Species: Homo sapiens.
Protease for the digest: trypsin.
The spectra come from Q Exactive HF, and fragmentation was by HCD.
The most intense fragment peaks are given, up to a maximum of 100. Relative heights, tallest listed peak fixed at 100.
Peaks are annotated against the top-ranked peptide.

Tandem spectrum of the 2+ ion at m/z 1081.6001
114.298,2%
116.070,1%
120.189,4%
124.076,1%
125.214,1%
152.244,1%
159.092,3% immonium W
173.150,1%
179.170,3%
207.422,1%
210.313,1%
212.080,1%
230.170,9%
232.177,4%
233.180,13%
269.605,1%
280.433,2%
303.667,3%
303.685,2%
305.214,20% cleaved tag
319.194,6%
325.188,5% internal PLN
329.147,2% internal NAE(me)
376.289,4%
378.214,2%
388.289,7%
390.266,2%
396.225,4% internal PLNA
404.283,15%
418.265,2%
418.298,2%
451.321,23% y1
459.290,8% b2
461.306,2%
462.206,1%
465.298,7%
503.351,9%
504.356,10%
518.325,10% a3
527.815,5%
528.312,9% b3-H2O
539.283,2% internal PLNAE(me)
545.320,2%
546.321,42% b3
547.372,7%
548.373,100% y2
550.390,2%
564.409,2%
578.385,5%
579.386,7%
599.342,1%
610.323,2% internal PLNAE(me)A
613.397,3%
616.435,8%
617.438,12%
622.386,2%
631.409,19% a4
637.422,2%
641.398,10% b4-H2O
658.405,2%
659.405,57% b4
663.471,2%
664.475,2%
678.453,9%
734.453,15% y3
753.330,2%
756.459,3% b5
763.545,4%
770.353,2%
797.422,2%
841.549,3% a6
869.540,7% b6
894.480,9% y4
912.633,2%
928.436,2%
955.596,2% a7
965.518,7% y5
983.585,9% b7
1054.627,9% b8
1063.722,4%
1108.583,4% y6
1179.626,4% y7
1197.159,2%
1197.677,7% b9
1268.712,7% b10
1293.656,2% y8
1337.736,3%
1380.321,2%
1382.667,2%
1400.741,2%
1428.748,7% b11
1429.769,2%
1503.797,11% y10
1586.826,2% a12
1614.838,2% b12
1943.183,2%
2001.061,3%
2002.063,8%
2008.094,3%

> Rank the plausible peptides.
1. (tmtpro)-PGSLPLNAE(me)AC(cam)WPK(tmtpro) - 90%

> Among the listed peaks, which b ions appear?
b2, b3, b4, b5, b6, b7, b8, b9, b10, b11 and b12.

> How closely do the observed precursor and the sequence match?
Taking 1081.5998 as the calculated m/z, the error equals +0.3 ppm.

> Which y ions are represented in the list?
y1, y2, y3, y4, y5, y6, y7, y8 and y10.

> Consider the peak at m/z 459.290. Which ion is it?
m/z 459.290 corresponds to b2, i.e. the first 2 residues (PG), charge 1+.